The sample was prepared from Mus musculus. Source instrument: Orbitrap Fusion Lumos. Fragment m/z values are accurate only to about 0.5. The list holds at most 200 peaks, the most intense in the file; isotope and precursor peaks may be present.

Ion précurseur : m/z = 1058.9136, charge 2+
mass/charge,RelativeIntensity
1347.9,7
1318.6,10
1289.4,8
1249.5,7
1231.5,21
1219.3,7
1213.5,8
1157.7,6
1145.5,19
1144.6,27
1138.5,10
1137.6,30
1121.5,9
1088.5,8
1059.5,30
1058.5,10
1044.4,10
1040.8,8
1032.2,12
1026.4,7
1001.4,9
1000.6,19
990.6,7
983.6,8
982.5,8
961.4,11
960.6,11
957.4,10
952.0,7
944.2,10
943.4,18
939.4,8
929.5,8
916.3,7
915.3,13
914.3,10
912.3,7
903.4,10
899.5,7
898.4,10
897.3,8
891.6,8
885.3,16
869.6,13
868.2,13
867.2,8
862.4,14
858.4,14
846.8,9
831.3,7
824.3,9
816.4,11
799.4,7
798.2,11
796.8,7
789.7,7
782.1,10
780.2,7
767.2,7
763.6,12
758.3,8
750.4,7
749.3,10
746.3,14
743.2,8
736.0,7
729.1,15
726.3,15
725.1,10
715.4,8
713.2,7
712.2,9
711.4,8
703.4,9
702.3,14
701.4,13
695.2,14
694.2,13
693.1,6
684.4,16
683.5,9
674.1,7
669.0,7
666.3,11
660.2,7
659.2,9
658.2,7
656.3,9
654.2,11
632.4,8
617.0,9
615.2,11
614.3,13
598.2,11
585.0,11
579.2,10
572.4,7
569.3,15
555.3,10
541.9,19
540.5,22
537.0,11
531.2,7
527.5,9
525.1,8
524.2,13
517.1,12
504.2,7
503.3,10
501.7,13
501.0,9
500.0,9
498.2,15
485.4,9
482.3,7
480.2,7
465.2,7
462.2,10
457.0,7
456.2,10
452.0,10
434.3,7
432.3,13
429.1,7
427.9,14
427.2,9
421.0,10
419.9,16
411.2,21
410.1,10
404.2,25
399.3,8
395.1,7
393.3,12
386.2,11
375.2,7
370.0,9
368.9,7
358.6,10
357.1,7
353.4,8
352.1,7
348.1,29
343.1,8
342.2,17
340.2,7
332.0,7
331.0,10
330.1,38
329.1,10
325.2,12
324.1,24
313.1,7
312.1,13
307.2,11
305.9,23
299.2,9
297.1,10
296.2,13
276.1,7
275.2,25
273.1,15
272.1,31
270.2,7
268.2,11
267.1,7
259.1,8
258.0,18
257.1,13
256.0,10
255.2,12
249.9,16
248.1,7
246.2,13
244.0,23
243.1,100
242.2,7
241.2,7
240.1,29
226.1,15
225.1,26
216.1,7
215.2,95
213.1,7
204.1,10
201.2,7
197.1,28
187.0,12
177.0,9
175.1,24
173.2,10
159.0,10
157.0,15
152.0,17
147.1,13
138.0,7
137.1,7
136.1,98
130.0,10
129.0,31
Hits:
#1 ELVSS(ph)SSSGSDSDS(ph)EVEKK: 0.15
#2 ELVSSSSSGS(ph)DSDS(ph)EVEKK: 0.15
#3 ELVSSS(ph)SSGSDSDS(ph)EVEKK: 0.15
#4 ELVS(ph)SSSSGSDSDS(ph)EVEKK: 0.15
Localization is not certain.
Neutral mass: 2115.813 Da
Marked peaks (top candidate): 147.1 is y1, 275.2 is y2, 404.2 is y3, 503.3 is y4, 632.4 is y5, 243.1 is b2, 342.2 is b3, 129.0 is y1-H2O, 257.1 is y2-H2O, 701.4 is y6-H3PO4, 1249.5 is y12-H3PO4, 225.1 is b2-H2O, 324.1 is b3-H2O, 411.2 is b4-H2O, 498.2 is b5-H3PO4, 215.2 is a2, 816.4 is b9-H3PO4 or y7-H3PO4, 903.4 is b10-H3PO4 or y8-H3PO4, 914.3 is y7 or b9, 1001.4 is y8 or b10